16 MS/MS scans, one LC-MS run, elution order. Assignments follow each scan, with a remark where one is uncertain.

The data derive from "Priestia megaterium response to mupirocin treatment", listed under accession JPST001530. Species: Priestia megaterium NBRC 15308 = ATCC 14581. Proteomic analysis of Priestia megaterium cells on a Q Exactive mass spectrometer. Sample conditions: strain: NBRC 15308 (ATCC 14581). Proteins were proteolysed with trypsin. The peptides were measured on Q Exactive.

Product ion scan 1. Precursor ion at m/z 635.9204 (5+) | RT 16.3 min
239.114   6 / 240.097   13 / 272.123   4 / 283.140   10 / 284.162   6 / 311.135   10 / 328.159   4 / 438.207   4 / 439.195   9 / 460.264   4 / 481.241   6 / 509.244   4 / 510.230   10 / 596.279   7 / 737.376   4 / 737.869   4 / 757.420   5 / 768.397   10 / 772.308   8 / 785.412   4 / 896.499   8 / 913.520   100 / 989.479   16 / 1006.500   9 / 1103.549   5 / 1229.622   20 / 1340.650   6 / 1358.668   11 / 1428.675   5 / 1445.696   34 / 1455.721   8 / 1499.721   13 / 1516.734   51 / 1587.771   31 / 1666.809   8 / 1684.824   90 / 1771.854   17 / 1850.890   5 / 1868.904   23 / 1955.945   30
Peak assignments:
b2-H2O: 239.11
b2-NH3: 240.10
internal SPS: 272.12
internal PAN: 283.14
internal PVS: 284.16
b3-NH3: 311.14
b3: 328.16
b4-H2O: 438.21
b4-NH3: 439.20
y3: 460.26
b5-H2O: 509.24
b5-NH3: 510.23
b6-H2O: 596.28
b15-H2O++: 737.38
b15-NH3++: 737.87
y6-NH3: 768.40
y7-NH3: 896.50
y7: 913.52
b10-H2O: 1006.50
b11-H2O: 1103.55
y10: 1229.62
y11-H2O: 1340.65
y11: 1358.67
y12-NH3: 1428.68
y12: 1445.70
y13: 1516.73
y14: 1587.77
y15-H2O: 1666.81
y15: 1684.82
y16: 1771.85
y17-H2O: 1850.89
y17: 1868.90
y18: 1955.95
Peptide: QQAQASKPANPVSPSPAASENSDKPVERER
Probability correct: 90%
Formula: C131H215N43O49
Matched intensity: 90%
Bonds covered: 12 of 29
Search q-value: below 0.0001
Precursor neutral mass: 3174.566 Da
Order not fixed by the main ion series: Q1-A3, Q4-V12, N21-D23, K24-E27, R28-R30

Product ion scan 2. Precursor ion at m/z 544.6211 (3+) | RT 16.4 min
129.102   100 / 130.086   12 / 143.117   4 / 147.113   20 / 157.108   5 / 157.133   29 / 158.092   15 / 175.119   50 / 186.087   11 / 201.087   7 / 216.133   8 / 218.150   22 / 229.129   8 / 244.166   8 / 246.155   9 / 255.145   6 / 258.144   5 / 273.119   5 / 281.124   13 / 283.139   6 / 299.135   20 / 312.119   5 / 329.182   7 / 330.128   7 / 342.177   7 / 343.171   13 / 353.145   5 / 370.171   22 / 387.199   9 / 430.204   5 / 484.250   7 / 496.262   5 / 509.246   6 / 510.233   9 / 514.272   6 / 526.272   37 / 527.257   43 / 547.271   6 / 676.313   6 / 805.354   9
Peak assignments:
y1-H2O: 129.10
y1-NH3: 130.09
y1: 147.11
a2: 157.13
y2: 218.15
y3-H2O: 329.18
y5: 547.27
y6: 676.31
y7: 805.35
Peptide: ALKEGISKEEAEEAK
Probability correct: 90%
Formula: C69H118N18O27
Matched intensity: 37%
Bonds covered: 5 of 14
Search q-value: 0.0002
Precursor neutral mass: 1630.841 Da
Order not fixed by the main ion series: A1-K8, A11-E13

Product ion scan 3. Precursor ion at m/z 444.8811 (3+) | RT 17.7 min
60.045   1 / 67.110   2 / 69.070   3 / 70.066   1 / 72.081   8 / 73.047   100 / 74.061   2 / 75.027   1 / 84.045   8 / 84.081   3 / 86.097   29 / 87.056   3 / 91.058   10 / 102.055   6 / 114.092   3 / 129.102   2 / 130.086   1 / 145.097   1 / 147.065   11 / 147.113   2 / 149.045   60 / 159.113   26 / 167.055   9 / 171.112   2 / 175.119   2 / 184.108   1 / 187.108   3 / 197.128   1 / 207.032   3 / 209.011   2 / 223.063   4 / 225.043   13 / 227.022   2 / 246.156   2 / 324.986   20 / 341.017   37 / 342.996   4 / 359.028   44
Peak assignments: none
Peptide: no reliable match
Precursor neutral mass: 1331.621 Da

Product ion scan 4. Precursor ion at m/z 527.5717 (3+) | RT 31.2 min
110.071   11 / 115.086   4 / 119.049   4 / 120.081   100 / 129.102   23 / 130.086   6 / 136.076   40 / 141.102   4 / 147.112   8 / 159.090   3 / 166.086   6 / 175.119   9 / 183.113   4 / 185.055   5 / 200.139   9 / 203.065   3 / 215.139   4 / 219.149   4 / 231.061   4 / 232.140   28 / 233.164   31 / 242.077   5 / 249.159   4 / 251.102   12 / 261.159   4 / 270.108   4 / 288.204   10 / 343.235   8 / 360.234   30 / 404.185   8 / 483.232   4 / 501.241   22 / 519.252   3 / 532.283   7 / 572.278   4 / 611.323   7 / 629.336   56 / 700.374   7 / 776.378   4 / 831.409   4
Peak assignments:
F immonium: 120.08
y1-H2O: 129.10
y1-NH3: 130.09
y1: 147.11
internal DD-CO: 203.07
internal DD: 231.06
a2: 233.16
b2: 261.16
internal PGD: 270.11
y3: 360.23
internal PGDGR: 483.23
y5: 532.28
y6-H2O: 611.32
y6: 629.34
y7: 700.37
y8: 831.41
Peptide: FLDDDGSMAPGDGRK
Probability correct: 99%
Formula: C65H101N19O25S
Matched intensity: 58%
Bonds covered: 7 of 14
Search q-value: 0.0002
Precursor neutral mass: 1579.693 Da
Order not fixed by the main ion series: F1-L2, D3-S7, G11-D12, G13-R14

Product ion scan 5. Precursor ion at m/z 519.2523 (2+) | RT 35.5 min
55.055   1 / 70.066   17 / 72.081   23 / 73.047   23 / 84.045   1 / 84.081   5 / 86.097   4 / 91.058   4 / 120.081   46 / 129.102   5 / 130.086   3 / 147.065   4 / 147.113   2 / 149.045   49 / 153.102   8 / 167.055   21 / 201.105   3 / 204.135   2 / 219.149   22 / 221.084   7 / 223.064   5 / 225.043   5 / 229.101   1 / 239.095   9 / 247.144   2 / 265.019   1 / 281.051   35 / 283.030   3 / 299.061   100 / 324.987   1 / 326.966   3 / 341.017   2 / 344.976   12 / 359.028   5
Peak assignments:
P immonium: 70.07
V immonium: 72.08
E-H2O immonium: 84.05
K-NH3 immonium: 84.08
F immonium: 120.08
y1-H2O: 129.10
y1-NH3: 130.09
y1: 147.11
y2: 204.14
a2: 219.15
b2: 247.14
Peptide: VFPMTEEGK
Probability correct: 25%
Precursor neutral mass: 1036.490 Da

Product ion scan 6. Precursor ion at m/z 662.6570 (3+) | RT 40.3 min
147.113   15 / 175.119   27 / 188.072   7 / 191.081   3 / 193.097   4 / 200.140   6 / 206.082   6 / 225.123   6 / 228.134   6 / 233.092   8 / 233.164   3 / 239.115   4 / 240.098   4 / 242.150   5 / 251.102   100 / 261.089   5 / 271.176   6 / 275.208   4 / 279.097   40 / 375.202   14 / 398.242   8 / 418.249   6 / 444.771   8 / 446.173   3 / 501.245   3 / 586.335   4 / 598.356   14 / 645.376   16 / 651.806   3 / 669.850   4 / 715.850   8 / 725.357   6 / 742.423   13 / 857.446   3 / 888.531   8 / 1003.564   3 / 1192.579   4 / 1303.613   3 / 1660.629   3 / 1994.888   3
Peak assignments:
y1: 147.11
internal NL-CO: 200.14
internal NL: 228.13
internal LQ: 242.15
a2: 251.10
b2-H2O: 261.09
y2: 275.21
b2: 279.10
y7++: 444.77
internal TREN: 501.25
y12-NH3++: 725.36
y7: 888.53
y8: 1003.56
Peptide: DYLQQGYDDTRENLKK
Probability correct: 90%
Formula: C85H132N24O31
Matched intensity: 53%
Bonds covered: 5 of 15
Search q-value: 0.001
Precursor neutral mass: 1984.949 Da
Order not fixed by the main ion series: D1-Y2, L3-D8, T10-L14

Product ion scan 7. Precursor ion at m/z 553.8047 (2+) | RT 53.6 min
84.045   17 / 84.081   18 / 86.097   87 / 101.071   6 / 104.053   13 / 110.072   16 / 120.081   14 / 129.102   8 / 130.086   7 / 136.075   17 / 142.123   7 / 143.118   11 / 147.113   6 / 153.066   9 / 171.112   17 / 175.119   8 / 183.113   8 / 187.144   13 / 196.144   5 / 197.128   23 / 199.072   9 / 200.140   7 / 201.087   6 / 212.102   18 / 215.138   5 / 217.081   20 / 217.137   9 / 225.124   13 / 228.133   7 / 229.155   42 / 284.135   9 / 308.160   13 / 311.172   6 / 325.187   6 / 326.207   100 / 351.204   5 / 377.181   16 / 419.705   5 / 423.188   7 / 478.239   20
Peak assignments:
Q-NH3 immonium: 84.05
L/I immonium: 86.10
Q immonium: 101.07
M immonium: 104.05
H immonium: 110.07
a2: 143.12
b2: 171.11
y2: 284.14
y4: 478.24
Peptide: VALTMIPPHQ
Probability correct: 30%
Precursor neutral mass: 1105.595 Da

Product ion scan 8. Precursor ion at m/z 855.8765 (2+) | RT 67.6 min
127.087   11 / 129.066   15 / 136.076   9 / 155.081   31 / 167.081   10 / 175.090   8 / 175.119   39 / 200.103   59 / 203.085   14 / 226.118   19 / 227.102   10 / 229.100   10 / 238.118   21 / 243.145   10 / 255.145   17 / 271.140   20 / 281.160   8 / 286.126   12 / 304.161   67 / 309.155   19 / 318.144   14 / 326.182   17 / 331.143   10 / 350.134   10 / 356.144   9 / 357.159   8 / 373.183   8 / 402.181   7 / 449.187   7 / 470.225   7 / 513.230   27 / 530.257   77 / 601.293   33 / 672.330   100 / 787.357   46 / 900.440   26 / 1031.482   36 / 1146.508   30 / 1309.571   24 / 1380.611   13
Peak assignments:
b2: 129.07
Y immonium: 136.08
internal AM-CO: 175.09
y1: 175.12
b3: 200.10
internal AM: 203.09
internal PE: 227.10
y2: 304.16
b4: 331.14
internal AYD: 350.13
internal PEE: 356.14
b5: 402.18
y4-NH3: 513.23
y4: 530.26
y5: 601.29
y6: 672.33
y7: 787.36
y8: 900.44
y9: 1031.48
y10: 1146.51
y11: 1309.57
y12: 1380.61
Peptide: GAAMAYDMIDAAPEER
Probability correct: 99%
Formula: C71H111N19O26S2
Matched intensity: 73%
Bonds covered: 13 of 15
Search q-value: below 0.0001
Precursor neutral mass: 1709.738 Da
Order not fixed by the main ion series: G1-A2, P13-E14

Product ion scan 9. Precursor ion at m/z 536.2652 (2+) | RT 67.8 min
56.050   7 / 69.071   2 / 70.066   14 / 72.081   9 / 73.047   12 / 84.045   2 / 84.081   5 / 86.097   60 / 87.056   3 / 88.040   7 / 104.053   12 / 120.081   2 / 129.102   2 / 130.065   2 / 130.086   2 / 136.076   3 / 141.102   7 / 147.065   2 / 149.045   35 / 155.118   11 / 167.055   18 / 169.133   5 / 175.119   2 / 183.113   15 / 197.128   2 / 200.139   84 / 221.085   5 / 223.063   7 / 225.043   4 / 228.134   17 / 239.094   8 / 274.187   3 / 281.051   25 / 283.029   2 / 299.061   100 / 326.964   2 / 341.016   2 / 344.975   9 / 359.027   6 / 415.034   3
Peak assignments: none
Peptide: unidentified
Precursor neutral mass: 1070.516 Da

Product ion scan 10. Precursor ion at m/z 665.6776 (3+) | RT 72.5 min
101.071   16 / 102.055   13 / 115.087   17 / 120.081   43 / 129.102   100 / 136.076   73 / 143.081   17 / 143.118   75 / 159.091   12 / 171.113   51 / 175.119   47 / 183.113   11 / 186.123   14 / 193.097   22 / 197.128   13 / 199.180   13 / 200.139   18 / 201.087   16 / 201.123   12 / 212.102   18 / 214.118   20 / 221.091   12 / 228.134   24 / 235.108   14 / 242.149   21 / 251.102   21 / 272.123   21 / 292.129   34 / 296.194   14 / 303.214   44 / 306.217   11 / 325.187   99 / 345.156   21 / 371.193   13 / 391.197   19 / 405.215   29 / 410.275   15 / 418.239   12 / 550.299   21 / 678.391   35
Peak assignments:
E immonium: 102.06
F immonium: 120.08
y1-H2O: 129.10
a2: 143.12
b2: 171.11
b3: 242.15
internal AAE: 272.12
y2: 303.21
b4: 371.19
internal KDF: 391.20
y3: 418.24
y5: 678.39
Peptide: VAAEVKDFNVEDFIDRK
Probability correct: 90%
Formula: C89H139N23O29
Matched intensity: 41%
Bonds covered: 6 of 16
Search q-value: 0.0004
Precursor neutral mass: 1994.011 Da
Order not fixed by the main ion series: V1-A2, V5-D12, F13-I14, R16-K17

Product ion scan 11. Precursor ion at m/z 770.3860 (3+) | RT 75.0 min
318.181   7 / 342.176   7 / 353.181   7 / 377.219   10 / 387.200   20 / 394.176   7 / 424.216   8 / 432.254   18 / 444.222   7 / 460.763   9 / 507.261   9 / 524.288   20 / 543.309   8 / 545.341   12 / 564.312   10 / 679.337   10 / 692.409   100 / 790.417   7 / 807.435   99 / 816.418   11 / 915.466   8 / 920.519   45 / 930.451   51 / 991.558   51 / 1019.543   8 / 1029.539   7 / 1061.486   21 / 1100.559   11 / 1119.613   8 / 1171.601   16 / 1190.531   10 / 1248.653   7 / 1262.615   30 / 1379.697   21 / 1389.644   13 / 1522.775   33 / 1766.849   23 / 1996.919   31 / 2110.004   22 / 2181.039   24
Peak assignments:
y3: 432.25
y7++: 460.76
b5: 543.31
y4: 545.34
y5: 692.41
y6-NH3: 790.42
y6: 807.44
y7: 920.52
b9: 930.45
y8: 991.56
b10: 1061.49
y9: 1119.61
b11: 1190.53
y10: 1248.65
y11: 1379.70
b13: 1389.64
y15: 1766.85
y17: 1996.92
y18: 2110.00
y19: 2181.04
Peptide: KALTETNGDMEQAIDFLREK
Probability correct: 99%
Formula: C98H161N27O35S
Matched intensity: 70%
Bonds covered: 13 of 19
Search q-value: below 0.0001
Precursor neutral mass: 2308.136 Da
Order not fixed by the main ion series: T4-E5, T6-D9, R18-K20

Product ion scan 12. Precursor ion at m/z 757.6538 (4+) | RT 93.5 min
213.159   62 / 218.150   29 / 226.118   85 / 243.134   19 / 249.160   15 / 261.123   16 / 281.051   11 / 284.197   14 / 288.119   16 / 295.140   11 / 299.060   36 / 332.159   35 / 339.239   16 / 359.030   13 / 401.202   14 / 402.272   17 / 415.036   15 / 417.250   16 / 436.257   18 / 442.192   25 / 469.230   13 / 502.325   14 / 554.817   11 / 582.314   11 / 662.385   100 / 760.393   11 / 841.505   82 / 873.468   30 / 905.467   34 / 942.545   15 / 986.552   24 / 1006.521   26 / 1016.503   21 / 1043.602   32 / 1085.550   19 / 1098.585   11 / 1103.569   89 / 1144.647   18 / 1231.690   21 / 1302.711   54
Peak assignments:
y2: 218.15
internal TGE: 288.12
internal PYA: 332.16
internal PLK: 339.24
internal LTGE: 401.20
y4: 402.27
internal PQPL: 436.26
internal EPTN: 442.19
internal ELEP: 469.23
y6: 662.39
y8: 905.47
y9: 1006.52
y10-H2O: 1085.55
y10: 1103.57
Peptide: LAPQPLKEEYLLTGELEPTNEPYAIAK
Probability correct: 90%
Formula: C139H219N31O44
Matched intensity: 40%
Bonds covered: 6 of 26
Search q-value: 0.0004
Precursor neutral mass: 3026.586 Da
Order not fixed by the main ion series: L1-E17, N20-E21, P22-Y23, A24-I25, A26-K27
Probably co-isolated: IVASTTTPLEELLK, charge 2, m/z 757.94; its peaks: b2 213.16, b3 284.20, y4 502.33, y7 841.51, y8 942.55, y9 1043.60, y10 1144.65, y12 1302.71

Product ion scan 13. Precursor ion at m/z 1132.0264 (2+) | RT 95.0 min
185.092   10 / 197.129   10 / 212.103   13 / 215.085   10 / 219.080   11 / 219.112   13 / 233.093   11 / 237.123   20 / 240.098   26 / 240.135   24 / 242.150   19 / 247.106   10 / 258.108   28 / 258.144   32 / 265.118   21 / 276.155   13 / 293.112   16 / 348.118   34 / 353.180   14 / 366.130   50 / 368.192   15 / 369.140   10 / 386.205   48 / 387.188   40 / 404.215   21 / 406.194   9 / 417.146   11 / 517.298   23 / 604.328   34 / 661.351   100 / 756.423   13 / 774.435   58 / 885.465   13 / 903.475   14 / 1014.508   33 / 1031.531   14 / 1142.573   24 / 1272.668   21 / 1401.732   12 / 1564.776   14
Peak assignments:
b2-H2O: 233.09
internal TY-CO: 237.12
internal QE-H2O: 240.10
internal LQ: 242.15
internal TY-H2O: 247.11
internal QE: 258.11
y2-H2O: 258.14
internal TY: 265.12
y2: 276.16
internal YE: 293.11
b3-H2O: 348.12
b3: 366.13
y3-H2O: 386.21
y3-NH3: 387.19
y3: 404.22
internal YEL: 406.19
y4: 517.30
y5: 604.33
y6: 661.35
y7-H2O: 756.42
y7: 774.44
y8-H2O: 885.47
y8: 903.48
y9-NH3: 1014.51
y9: 1031.53
y10-NH3: 1142.57
y11: 1272.67
y12: 1401.73
y13: 1564.78
Peptide: YSDMTTYELQQEIGSLQEK
Probability correct: 99%
Formula: C97H151N23O37S
Matched intensity: 85%
Bonds covered: 12 of 18
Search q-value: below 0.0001
Precursor neutral mass: 2262.038 Da
Order not fixed by the main ion series: Y1-D3, M4-T6, L9-Q10, E18-K19

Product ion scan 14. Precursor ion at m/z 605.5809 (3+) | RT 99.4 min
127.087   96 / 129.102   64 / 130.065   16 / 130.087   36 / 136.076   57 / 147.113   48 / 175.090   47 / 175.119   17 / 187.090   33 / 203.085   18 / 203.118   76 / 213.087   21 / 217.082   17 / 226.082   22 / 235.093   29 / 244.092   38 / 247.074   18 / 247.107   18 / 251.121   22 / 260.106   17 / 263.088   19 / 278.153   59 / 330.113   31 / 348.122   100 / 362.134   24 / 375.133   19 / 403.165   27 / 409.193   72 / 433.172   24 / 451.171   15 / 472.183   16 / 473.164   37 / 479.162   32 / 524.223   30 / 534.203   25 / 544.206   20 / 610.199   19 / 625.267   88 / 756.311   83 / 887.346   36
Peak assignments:
y1-H2O: 129.10
y1-NH3: 130.09
Y immonium: 136.08
y1: 147.11
a2: 175.09
b2: 203.09
y2: 278.15
internal MTD-H2O: 330.11
internal MTD: 348.12
internal MQD: 375.13
y3: 409.19
internal MMTD: 479.16
y4: 524.22
y5: 625.27
y6: 756.31
y7: 887.35
Peptide: AMQDYTAFMMTDMMK
Probability correct: 99%
Formula: C76H119N17O24S5
Matched intensity: 55%
Bonds covered: 8 of 14
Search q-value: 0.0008
Precursor neutral mass: 1813.721 Da
Order not fixed by the main ion series: A1-M2, Q3-F8

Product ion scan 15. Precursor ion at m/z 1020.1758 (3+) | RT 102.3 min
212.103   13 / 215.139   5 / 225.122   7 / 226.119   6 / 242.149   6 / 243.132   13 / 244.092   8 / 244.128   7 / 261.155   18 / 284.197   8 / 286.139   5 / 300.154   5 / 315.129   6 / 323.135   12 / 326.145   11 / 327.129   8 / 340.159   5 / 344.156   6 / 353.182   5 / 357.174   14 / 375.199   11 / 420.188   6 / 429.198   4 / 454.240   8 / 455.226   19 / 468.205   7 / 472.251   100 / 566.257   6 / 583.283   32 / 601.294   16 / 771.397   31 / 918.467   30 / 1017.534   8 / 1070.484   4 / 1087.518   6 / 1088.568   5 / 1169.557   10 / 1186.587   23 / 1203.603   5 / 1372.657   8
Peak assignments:
internal PN: 212.10
internal EI-CO: 215.14
internal EI-H2O: 225.12
internal LQ: 242.15
internal EI: 243.13
internal EN: 244.09
y2-NH3: 244.13
y2: 261.16
b3: 284.20
internal VGE: 286.14
internal GEI: 300.15
internal QDA: 315.13
internal PNN: 326.15
y3: 375.20
internal GEIE: 429.20
y4-H2O: 454.24
y4-NH3: 455.23
y4: 472.25
y5-H2O: 583.28
y5: 601.29
y7: 771.40
y8: 918.47
y9: 1017.53
b10-NH3: 1070.48
b10: 1087.52
y10: 1088.57
b11-NH3: 1169.56
b11: 1186.59
y11: 1203.60
b13: 1372.66
Peptide: VALFNQNGENVGEIELQDAVFGIEPNNK
Probability correct: 90%
Formula: C134H208N36O46
Matched intensity: 85%
Bonds covered: 13 of 27
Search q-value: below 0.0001
Precursor neutral mass: 3057.506 Da
Order not fixed by the main ion series: V1-L3, F4-N10, G12-E13, I14-Q17, G22-I23, N27-K28

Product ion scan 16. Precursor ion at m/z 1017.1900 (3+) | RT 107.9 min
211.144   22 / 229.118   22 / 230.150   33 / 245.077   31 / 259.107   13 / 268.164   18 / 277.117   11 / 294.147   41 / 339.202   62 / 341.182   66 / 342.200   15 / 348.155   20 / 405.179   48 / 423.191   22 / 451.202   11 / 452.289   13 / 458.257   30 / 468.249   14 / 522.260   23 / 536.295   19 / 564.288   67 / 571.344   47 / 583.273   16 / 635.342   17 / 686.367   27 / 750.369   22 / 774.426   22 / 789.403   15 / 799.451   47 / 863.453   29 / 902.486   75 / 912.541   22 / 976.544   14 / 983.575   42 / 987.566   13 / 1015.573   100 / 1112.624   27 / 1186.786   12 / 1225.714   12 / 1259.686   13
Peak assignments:
internal PI: 211.14
internal ID: 229.12
y2-CH4SO: 230.15
internal ED: 245.08
internal PIG: 268.16
y2-NH3: 277.12
y2: 294.15
internal PIQ: 339.20
internal IID: 342.20
internal FEA: 348.16
y3-H2O: 405.18
y3: 423.19
internal PIQL: 452.29
internal PIGAE: 468.25
y4: 522.26
a6: 536.30
b6: 564.29
y5-CH4SO: 571.34
internal PIGAED: 583.27
y5: 635.34
y6: 750.37
b8: 774.43
y7-CH4SO: 799.45
y7: 863.45
b9: 902.49
y8-CH4SO: 912.54
y8: 976.54
y9-CH4SO: 983.58
b10: 1015.57
b11: 1112.62
b12: 1225.71
y11-CH4SO: 1259.69
Peptide: LGANAHPIQLPIGAEDEFEAIIDLVEM[+15.9949]K
Probability correct: 90%
Formula: C136H217N33O44S
Matched intensity: 84%
Bonds covered: 13 of 27
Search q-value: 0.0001
Precursor neutral mass: 3048.548 Da
Order not fixed by the main ion series: L1-H6, P7-I8, G13-A20, M27-K28